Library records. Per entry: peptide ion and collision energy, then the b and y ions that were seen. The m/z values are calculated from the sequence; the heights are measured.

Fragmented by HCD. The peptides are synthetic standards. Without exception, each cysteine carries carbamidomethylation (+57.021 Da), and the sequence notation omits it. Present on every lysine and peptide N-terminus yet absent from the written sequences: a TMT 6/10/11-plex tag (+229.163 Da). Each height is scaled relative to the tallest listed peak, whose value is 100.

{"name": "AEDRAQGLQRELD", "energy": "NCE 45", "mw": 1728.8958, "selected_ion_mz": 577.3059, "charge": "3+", "mz": [134.045, 247.129, 301.207, 351.193, 430.250, 450.740, 479.251, 479.751, 532.273, 535.793, 545.277, 593.320, 599.823, 650.834, 660.331, 772.415, 773.415, 830.437, 958.495, 1029.532], "y": [26, 19, 63, 31, 61, 15, 72, 37, 21, 61, 100, 38, 53, 18, 23, 7, 14, 51, 16, 29], "ion": ["y1+", "y2+", "b1+", "b4++", "b2+", "b6++", "b7++", "y8++", "y4+", "b8++", "b3+", "y10++", "b9++", "y11++", "y5+", "b5+", "y6+", "y7+", "y8+", "y9+"]}

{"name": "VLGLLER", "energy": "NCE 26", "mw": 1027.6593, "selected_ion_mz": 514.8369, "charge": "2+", "mz": [175.119, 304.162, 329.239, 442.323, 499.344, 587.351, 612.428, 700.435, 725.512, 854.555], "y": [100, 4, 34, 15, 10, 13, 40, 37, 43, 93], "ion": ["y1+", "y2+", "b1+", "b2+", "b3+", "y5+", "b4+", "y6+", "b5+", "b6+"]}

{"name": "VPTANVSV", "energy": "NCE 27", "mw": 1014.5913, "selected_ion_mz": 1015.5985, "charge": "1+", "mz": [329.239, 418.230, 426.291, 489.267, 527.339, 598.376, 687.367, 712.419, 811.488, 898.520], "y": [100, 1, 3, 2, 11, 22, 100, 33, 56, 19], "ion": ["b1+", "y4+", "b2+", "y5+", "b3+", "b4+", "y7+", "b5+", "b6+", "b7+"]}

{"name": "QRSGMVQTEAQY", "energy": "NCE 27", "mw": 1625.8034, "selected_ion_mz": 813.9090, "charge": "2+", "mz": [623.824, 659.343, 723.372, 888.492, 1016.551, 1246.641, 1317.678], "y": [43, 36, 100, 7, 7, 14, 21], "ion": ["b9++", "b10++", "b11++", "b6+", "b7+", "b9+", "b10+"]}

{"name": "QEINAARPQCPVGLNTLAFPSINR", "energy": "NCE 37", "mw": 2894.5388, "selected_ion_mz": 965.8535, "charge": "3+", "mz": [120.081, 175.119, 289.162, 358.229, 402.246, 487.271, 489.278, 506.790, 586.331, 600.355, 619.346, 699.362, 701.396, 714.398, 733.399, 747.888, 785.435, 797.422, 804.436, 825.933, 856.473, 882.475, 917.520, 939.496, 942.493, 990.020, 1018.568, 1020.544, 1046.562, 1056.063, 1082.081, 1091.581, 1132.611, 1148.603, 1155.615, 1205.145, 1237.685, 1245.695, 1269.666, 1302.716, 1361.221, 1401.785, 1498.838, 1658.868, 1883.980], "y": [21, 93, 14, 64, 14, 86, 7, 43, 100, 43, 21, 36, 14, 57, 43, 7, 43, 36, 57, 57, 43, 43, 36, 71, 7, 79, 29, 14, 50, 14, 64, 14, 36, 36, 21, 50, 7, 14, 43, 57, 36, 14, 64, 7, 21], "ion": ["F immonium", "y1+", "y2+", "b1+", "y3+", "b2+", "y4+", "b7++", "y5+", "b3+", "b9++", "b10++", "y13++", "b4+", "y6+", "b11++", "b5+", "b12++", "y7+", "b13++", "b6+", "b14++", "y8+", "b15++", "y17++", "b16++", "y9+", "y18++", "b17++", "y19++", "b18++", "y20++", "y10+", "y21++", "b19++", "y22++", "b9+", "y11+", "y23++", "y12+", "b23++", "y13+", "y14+", "y15+", "y17+"]}

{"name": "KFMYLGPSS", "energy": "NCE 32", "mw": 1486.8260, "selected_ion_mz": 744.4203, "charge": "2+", "mz": [193.082, 290.135, 347.156, 460.240, 514.804, 571.346, 587.428, 599.857, 623.304, 648.383, 691.899, 734.497, 865.537, 1028.600, 1141.684, 1198.706], "y": [7, 59, 35, 8, 90, 97, 17, 100, 4, 6, 43, 10, 20, 29, 24, 25], "ion": ["y2+", "y3+", "y4+", "y5+", "b4++", "b5++", "b1+", "b6++", "y6+", "b7++", "b8++", "b2+", "b3+", "b4+", "b5+", "b6+"]}

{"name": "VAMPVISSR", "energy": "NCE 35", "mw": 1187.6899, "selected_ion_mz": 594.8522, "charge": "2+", "mz": [175.119, 262.151, 329.239, 349.183, 400.276, 462.267, 531.316, 628.369, 658.388, 727.437, 789.429, 840.521, 860.466, 927.553, 1014.586], "y": [62, 7, 61, 10, 53, 4, 100, 6, 58, 59, 24, 24, 74, 8, 9], "ion": ["y1+", "y2+", "b1+", "y3+", "b2+", "y4+", "b3+", "b4+", "y6+", "b5+", "y7+", "b6+", "y8+", "b7+", "b8+"]}

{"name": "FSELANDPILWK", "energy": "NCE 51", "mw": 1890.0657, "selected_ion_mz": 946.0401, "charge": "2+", "mz": [376.276, 377.239, 464.271, 562.355, 593.313, 675.439, 706.397, 777.434, 885.576, 891.477, 1006.504], "y": [31, 57, 50, 17, 100, 7, 33, 14, 2, 7, 11], "ion": ["y1+", "b1+", "b2+", "y2+", "b3+", "y3+", "b4+", "b5+", "y5+", "b6+", "b7+"]}

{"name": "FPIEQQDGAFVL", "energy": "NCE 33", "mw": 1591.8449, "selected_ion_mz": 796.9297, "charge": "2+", "mz": [132.102, 231.170, 377.239, 378.239, 474.291, 587.375, 716.418, 844.477, 972.535, 1087.562, 1144.584, 1215.621, 1216.621, 1362.689], "y": [2, 24, 44, 11, 5, 100, 73, 51, 13, 10, 13, 52, 35, 16], "ion": ["y1+", "y2+", "b1+", "y3+", "b2+", "b3+", "b4+", "b5+", "b6+", "b7+", "b8+", "b9+", "y11+", "b10+"]}